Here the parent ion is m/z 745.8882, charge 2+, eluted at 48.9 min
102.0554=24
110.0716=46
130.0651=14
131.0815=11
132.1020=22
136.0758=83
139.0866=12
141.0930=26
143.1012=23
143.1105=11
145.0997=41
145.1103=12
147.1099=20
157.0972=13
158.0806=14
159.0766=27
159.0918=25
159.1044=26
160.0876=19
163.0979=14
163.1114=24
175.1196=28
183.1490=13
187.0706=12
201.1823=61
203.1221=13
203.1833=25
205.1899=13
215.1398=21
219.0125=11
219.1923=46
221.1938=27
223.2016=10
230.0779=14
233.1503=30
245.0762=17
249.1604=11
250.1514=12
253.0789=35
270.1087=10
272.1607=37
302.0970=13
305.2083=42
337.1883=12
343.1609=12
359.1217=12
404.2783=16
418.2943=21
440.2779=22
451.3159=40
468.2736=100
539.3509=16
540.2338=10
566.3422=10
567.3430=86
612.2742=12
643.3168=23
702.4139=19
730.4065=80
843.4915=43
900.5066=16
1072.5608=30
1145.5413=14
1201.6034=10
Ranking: {"(itraq8)-YVYLGGDEGTL": "very strong, 99%"}
Modified residues: an iTRAQ 8-plex tag on the N-terminus
Calculated monoisotopic mass: 1489.7607 Da
Precursor mass error: +0.7 ppm
Share of listed intensity explained: 43%
Cleavages seen: 9 of 10
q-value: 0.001
Neutral mass: 1489.762 Da
Peptide ends: one end was not made by the enzyme
Residues whose order the peaks leave open: G6-D7
Peaks accounted for:
mz,ion
102.0554,imm E
132.1020,y1
136.0758,imm Y
215.1398,y2-H2O
230.0779,internal GGD
233.1503,y2
272.1607,y3-H2O
302.0970,internal GDE
343.1609,internal LGGD
359.1217,internal GGDE
440.2779,a1
468.2736,b1
539.3509,a2
567.3430,b2
702.4139,a3
730.4065,b3
843.4915,b4
900.5066,b5
1072.5608,b7
1201.6034,b8

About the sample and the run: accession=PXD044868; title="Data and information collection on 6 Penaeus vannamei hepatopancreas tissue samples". Organism of origin: Penaeus vannamei. Protein cleavage by trypsin. The peptides were measured on Q Exactive HF.